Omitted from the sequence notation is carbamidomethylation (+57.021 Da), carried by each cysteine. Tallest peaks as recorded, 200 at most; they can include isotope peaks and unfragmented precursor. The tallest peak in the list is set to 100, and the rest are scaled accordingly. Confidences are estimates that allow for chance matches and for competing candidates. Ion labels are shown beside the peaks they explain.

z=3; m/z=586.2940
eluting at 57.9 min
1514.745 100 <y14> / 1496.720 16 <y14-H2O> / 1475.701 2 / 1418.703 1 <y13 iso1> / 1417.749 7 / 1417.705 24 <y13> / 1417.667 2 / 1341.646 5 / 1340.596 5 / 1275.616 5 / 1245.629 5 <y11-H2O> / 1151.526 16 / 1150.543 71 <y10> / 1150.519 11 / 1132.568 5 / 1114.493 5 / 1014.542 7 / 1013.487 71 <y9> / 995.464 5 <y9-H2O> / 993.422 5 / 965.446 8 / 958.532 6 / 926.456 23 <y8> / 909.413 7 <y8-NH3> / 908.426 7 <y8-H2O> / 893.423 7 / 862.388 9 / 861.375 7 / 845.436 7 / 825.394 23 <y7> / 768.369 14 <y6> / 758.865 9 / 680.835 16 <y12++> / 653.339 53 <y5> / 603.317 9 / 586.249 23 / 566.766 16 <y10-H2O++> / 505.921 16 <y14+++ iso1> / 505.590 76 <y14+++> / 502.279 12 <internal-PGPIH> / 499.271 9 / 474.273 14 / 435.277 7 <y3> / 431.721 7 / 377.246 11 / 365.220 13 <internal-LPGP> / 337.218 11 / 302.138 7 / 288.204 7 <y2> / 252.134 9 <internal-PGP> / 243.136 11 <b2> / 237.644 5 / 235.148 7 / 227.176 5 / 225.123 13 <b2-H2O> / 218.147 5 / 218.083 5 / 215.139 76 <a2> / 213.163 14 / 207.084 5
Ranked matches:
1) ELPGPIHSTGDSMFLR	firm
Chemical formula: C77H121N21O24S | Precursor error: -0.7 ppm | Explained intensity: 73% | Cleavages seen: 11 of 15 | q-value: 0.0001 | Measured neutral mass: 1755.860 Da

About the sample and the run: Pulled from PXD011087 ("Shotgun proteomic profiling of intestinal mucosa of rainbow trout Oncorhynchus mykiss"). The sample comes from Oncorhynchus mykiss. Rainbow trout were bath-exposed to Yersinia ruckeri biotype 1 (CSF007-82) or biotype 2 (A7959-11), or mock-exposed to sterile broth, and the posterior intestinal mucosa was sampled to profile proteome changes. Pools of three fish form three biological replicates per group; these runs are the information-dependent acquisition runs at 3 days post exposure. Conditions of this sample: material: posterior intestinal mucosa; treatment: Yersinia ruckeri biotype 1 (CSF007-82) bath exposure; time: 3 days post exposure; extract: FASP tryptic digest. The sample was digested using trypsin. Data were collected on TripleTOF 5600.